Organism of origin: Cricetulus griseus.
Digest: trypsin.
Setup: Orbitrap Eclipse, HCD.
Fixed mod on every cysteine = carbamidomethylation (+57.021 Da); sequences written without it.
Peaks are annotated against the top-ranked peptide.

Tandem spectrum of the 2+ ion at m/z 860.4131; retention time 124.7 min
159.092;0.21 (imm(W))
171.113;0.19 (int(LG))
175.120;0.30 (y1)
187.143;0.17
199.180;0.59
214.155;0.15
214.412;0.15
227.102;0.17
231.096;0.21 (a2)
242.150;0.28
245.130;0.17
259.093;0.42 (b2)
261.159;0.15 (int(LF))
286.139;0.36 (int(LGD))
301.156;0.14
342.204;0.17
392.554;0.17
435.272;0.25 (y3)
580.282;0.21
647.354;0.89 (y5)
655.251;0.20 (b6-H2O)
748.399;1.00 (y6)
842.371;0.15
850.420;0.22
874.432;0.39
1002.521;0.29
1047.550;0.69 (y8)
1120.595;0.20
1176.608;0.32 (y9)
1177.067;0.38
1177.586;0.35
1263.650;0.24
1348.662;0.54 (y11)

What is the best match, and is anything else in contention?
EELGDEWLTPDLFR, 99%

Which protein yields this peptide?
Deoxyribose-phosphate aldolase (I79_007226, G3H9Z3), residues 278 to 291; the same sequence is also encoded elsewhere (other genes: 2).

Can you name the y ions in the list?
y1, y3, y5, y6, y8, y9 and y11.

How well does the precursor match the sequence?
Computed m/z 860.4149, giving -2.0 ppm error.